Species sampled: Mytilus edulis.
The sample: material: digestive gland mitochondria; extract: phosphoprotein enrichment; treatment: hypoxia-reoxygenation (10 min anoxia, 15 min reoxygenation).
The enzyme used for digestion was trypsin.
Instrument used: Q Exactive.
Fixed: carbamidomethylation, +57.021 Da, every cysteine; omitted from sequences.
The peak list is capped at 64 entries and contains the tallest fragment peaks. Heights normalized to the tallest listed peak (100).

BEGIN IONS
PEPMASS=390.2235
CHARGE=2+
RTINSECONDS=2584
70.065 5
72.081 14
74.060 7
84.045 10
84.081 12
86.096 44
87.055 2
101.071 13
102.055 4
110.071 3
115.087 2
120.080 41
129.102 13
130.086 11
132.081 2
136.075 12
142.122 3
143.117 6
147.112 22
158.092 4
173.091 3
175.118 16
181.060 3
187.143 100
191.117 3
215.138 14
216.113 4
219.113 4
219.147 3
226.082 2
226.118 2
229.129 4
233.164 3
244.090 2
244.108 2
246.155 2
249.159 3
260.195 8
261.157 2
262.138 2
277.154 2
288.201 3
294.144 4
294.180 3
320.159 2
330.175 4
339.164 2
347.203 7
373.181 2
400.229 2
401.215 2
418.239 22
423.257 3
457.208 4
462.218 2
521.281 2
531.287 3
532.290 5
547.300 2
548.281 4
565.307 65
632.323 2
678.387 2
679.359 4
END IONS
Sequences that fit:
- TLFATAR: 99%
PTMs: none
Elemental formula: C35H58N10O10
Backbone bonds with an ion: 6 of 6
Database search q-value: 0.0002
Protein match: Protein BUD31 homolog (MEDL_59786, A0A8S3UZL6)
Protein positions: 215-221
Peak identities:
74.060 → a1
86.096 → imm L/I
120.080 → imm F
158.092 → y1-NH3
173.091 → int AT
175.118 → y1
187.143 → a2
191.117 → int FA-CO
215.138 → b2
219.113 → int FA
229.129 → y2-NH3
233.164 → int LF-CO
246.155 → y2
261.157 → int LF
320.159 → int FAT
330.175 → y3-NH3
347.203 → y3
400.229 → y4-H2O
401.215 → y4-NH3
418.239 → y4
547.300 → y5-H2O
548.281 → y5-NH3
565.307 → y5
678.387 → y6